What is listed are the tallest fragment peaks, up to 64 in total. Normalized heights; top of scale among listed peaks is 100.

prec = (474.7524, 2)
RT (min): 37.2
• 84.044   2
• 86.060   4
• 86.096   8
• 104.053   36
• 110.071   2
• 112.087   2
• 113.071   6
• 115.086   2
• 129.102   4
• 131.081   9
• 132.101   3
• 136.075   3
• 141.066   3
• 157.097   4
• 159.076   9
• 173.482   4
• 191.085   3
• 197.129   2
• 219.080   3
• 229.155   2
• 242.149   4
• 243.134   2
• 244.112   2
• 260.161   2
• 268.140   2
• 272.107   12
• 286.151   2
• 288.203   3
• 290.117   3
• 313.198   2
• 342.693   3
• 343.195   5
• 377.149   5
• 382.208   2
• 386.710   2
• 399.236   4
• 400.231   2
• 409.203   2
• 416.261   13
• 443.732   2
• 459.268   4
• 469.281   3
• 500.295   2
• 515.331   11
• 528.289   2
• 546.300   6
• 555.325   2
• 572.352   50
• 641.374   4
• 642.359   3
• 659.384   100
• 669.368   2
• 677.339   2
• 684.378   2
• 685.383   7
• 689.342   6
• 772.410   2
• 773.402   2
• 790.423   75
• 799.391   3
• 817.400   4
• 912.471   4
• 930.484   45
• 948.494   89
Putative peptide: GTMSGVRQL
P(correct): 0.99
Lower-ranked matches: none
Calculated monoisotopic mass: 947.4859 Da | Bonds covered: 7 of 8 | Observed mass: 947.490 Da
Annotated peaks:
84.044 imm(Q-NH3)
86.096 imm(L/I)
104.053 imm(M)
112.087 imm(R-NH3)
129.102 GV-CO internal
131.081 a2
132.101 y1
141.066 b2-H2O
157.097 GV internal
159.076 b2
191.085 MS-CO internal
219.080 MS internal
242.149 y2-H2O
243.134 y2-NH3
260.161 y2
272.107 b3-H2O
290.117 b3
313.198 GVR internal
377.149 b4
386.710 y7-H2O^2
399.236 y3-NH3
400.231 SGVR internal
409.203 b8^2
416.261 y3
515.331 y4
555.325 y5-NH3
572.352 y5
641.374 y6-H2O
642.359 y6-NH3
659.384 y6
689.342 b7
772.410 y7-H2O
773.402 y7-NH3
790.423 y7
799.391 b8-H2O
817.400 b8
948.494 precursor

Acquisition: Sample species: Homo sapiens. Conditions of this sample: run type: fraction series; strain: SK-N-MC expressing HLA-A*02:01; material: cells; health: Ewing sarcoma; treatment: untreated; extract: HLA class I peptides (bb7.2 immunoprecipitation); fraction: 4. Proteolytic digestion was not part of the sample preparation. Instrument = Orbitrap Fusion.